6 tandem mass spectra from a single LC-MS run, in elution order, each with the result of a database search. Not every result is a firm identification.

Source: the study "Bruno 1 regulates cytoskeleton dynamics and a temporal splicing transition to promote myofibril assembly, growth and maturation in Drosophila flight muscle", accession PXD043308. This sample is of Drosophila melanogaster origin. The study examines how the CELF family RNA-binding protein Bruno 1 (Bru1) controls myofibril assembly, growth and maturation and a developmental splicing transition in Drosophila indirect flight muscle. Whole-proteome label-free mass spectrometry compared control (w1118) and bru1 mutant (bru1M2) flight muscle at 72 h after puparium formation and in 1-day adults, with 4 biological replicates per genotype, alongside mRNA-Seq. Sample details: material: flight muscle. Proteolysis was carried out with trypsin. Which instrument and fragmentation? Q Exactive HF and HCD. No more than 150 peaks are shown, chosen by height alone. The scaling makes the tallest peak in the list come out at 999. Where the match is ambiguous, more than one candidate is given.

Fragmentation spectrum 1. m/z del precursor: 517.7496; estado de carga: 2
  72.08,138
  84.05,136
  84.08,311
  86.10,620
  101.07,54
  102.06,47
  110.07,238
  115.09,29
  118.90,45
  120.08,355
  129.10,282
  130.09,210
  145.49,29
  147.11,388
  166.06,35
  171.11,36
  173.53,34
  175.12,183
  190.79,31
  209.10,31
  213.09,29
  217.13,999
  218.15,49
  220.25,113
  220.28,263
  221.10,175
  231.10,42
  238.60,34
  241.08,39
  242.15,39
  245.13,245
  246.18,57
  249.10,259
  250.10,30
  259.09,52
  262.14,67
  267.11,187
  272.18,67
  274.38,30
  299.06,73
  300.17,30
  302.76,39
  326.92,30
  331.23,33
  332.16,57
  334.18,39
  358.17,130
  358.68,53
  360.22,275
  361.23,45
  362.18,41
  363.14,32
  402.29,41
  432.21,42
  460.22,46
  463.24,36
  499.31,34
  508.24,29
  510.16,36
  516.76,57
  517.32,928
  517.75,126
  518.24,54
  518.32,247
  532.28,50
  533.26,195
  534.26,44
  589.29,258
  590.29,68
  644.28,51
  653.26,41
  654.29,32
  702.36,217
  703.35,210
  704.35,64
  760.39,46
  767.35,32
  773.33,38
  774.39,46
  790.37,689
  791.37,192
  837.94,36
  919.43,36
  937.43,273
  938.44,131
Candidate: PFSNGGDGGVK [very high]
Modifications: none
Cleavages seen: 8 of 10
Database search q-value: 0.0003
Taxon: Drosophila melanogaster
Marked peaks: 217.13: a2, 790.37: y9, 147.11: y1, 120.08: Imm-F, 84.08: Imm-K-NH3, 129.10: y1-H2O, 360.22: y4, 937.43: y10, 589.29: y7, 245.13: b2, 703.35: y8, 130.09: y1-NH3, 791.37: y9 isotope, 72.08: Imm-V, 938.44: y10 isotope, 517.75: prec++, 590.29: y7 isotope, 704.35: y8 isotope, 332.16: b3, 246.18: y2, 532.28: y6, 460.22: y10-H2O++, 361.23: y4 isotope, 773.33: y9-NH3, 919.43: y10-H2O

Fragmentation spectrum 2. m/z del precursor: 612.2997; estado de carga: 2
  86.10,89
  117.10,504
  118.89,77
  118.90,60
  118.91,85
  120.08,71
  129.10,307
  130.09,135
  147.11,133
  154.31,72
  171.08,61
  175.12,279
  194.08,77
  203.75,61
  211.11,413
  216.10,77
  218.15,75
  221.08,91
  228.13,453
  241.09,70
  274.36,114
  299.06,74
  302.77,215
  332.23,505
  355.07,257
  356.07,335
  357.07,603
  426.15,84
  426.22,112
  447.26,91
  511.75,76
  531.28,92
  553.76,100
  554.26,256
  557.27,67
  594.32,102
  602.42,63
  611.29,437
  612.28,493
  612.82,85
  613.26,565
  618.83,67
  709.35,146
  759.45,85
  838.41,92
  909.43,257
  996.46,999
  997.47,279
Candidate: VQSAEDFDK[+57.0215]K [moderate]
Marked peaks: 996.46: y8, 332.23: y2, 228.13: b2, 211.11: b2-NH3, 129.10: y1-H2O, 997.47: y8 isotope, 909.43: y7, 554.26: y9-NH3++, 709.35: y5, 130.09: y1-NH3, 147.11: y1, 594.32: y4, 553.76: y9-H2O++, 447.26: y3, 216.10: internal QS, 120.08: Imm-F

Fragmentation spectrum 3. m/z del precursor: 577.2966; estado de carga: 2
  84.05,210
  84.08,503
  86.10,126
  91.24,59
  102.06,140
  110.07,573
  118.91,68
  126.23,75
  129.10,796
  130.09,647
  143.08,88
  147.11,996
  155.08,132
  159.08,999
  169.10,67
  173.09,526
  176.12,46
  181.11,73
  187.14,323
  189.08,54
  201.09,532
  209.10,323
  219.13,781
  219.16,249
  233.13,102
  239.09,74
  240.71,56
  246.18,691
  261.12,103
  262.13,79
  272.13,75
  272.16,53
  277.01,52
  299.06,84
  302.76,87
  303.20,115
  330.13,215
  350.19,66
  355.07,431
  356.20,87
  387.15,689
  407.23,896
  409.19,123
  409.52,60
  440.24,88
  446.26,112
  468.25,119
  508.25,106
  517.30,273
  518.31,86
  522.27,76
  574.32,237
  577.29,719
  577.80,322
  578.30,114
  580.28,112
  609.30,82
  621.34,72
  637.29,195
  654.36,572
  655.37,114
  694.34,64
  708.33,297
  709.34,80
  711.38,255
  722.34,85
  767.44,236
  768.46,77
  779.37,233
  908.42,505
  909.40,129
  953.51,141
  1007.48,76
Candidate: AEE[+57.0215]LHAAEVK [moderate]
Marked peaks: 147.11: y1, 129.10: y1-H2O, 577.29: prec++, 246.18: y2, 387.15: b3, 130.09: y1-NH3, 110.07: Imm-H, 654.36: y6, 201.09: b2, 173.09: a2, 908.42: b8, 84.08: Imm-K-NH3, 209.10: internal HA, 577.80: prec++ isotope, 708.33: b6, 517.30: y5, 767.44: y7, 779.37: b7, 84.05: Imm-E-H2O, 637.29: b5, 953.51: y8, 102.06: Imm-E, 86.10: Imm-L/I, 409.19: internal HAAE, 468.25: y8-H2O++, 578.30: prec++ 2nd isotope, 446.26: y4, 508.25: internal E[+57.0215]LHA, 143.08: internal AA, 518.31: y5 isotope, 609.30: a5, 1007.48: b9, 272.13: internal AAE, 181.11: internal HA-CO

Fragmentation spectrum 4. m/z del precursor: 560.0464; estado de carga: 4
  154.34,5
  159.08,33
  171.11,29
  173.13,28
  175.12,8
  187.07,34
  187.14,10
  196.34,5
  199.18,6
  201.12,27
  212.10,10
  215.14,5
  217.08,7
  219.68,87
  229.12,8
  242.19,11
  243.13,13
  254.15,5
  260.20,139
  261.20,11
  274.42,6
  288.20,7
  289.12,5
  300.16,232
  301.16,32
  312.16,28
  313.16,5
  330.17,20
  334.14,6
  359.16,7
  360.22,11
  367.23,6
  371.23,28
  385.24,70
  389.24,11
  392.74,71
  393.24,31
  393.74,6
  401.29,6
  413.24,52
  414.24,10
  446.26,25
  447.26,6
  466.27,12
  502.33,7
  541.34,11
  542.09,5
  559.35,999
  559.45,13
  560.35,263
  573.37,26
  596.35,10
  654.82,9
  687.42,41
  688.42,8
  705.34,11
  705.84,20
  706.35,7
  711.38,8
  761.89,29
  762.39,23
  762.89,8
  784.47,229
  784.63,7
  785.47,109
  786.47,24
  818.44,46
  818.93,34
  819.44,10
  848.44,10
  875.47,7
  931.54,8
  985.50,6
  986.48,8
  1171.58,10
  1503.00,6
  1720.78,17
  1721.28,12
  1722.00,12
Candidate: ASIDTILLTHWHHDHVGGVK via the M+1 peak [high]
Modifications: none
Cleavages seen: 11 of 19
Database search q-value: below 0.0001
Taxon: Drosophila melanogaster
Marked peaks: 818.44: y14++, 159.08: b2, 761.89: y13++, 762.39: y13++ isotope, 705.84: y12++ isotope, 360.22: y4, 705.34: y12++, 1171.58: y10, 848.44: y8, 596.35: y6, 654.82: y11++, 711.38: y7, 762.89: y13++ 2nd isotope, 706.35: y12++ 2nd isotope, 985.50: y9, 254.15: b3-H2O

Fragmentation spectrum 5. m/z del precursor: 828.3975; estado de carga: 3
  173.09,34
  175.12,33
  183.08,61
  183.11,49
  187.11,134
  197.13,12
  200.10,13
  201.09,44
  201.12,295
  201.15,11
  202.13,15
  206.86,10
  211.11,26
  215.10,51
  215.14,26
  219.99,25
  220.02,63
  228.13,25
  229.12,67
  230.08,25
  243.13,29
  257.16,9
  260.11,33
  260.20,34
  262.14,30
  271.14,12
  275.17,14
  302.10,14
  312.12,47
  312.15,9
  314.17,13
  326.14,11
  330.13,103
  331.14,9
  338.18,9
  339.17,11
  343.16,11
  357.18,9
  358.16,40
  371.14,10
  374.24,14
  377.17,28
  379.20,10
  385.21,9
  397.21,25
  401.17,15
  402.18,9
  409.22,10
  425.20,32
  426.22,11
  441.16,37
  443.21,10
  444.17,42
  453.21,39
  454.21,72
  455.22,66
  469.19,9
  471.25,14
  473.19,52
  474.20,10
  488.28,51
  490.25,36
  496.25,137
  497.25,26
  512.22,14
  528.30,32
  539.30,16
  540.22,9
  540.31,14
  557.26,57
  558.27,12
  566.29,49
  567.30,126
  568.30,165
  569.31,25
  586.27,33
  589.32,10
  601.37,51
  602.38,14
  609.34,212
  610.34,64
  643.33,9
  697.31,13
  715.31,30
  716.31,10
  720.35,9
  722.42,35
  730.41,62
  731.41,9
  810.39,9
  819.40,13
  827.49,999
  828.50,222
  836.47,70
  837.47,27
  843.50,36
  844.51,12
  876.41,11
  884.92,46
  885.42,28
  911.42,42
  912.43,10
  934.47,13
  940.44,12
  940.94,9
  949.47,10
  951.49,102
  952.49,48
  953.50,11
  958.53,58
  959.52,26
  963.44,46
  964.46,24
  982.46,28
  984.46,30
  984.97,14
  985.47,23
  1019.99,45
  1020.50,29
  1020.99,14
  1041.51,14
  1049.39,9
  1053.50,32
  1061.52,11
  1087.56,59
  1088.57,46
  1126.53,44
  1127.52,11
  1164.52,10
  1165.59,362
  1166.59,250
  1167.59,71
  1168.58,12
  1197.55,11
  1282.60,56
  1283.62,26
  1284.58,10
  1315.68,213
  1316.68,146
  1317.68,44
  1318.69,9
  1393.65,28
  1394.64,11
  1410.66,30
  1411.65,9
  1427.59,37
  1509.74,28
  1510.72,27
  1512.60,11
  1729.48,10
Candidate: EAEIAAQMQVQTQAAHMDHMLK via the M+2 peak [very high]
Modifications: none
Cleavages seen: 15 of 21
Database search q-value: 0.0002
Taxon: Drosophila melanogaster
Marked peaks: 496.25: b5-H2O, 330.13: b3, 183.08: b2-H2O, 1282.60: y11, 312.12: b3-H2O, 884.92: y15++, 1019.99: y18++, 201.09: b2, 911.42: y7, 173.09: a2, 260.20: y2, 425.20: b4-H2O, 1053.50: y9, 528.30: y4, 1410.66: y12, 984.46: y17++, 1020.50: y18++ isotope, 885.42: y15++ isotope, 1509.74: y13, 982.46: y8, 1393.65: y12-NH3, 497.25: b5-H2O isotope, 964.46: y8-H2O, 985.47: y17++ 2nd isotope, 984.97: y17++ isotope, 697.31: y12-NH3++, 819.40: y14++, 314.17: internal AEI, 271.14: internal AAQ, 940.44: y16-NH3++, 876.41: y15-NH3++, 1164.52: y10-NH3, 912.43: y7 isotope, 443.21: b4, 402.18: internal AAQM, 1411.65: y12 isotope, 385.21: internal AEIA, 810.39: y14-H2O++, 940.94: y16-NH3++ isotope, 643.33: y5

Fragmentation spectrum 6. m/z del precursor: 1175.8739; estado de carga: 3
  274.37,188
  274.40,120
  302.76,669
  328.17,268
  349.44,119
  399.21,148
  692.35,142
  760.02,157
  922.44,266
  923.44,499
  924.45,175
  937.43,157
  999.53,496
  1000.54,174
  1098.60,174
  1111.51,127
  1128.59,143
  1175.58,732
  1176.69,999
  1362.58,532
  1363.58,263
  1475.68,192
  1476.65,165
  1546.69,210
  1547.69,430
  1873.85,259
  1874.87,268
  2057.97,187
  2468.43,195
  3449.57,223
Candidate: FTISEVEC[+57.0215]LGAC[+57.0215]VNAPMVAINDDYYEDLTSK via the M+1 peak [low]
Marked peaks: 1362.58: y11, 1547.69: y13 isotope, 328.17: internal PMV, 1874.87: y16 isotope, 1363.58: y11 isotope, 1873.85: y16, 1546.69: y13, 937.43: y16++, 399.21: internal APMV, 692.35: y6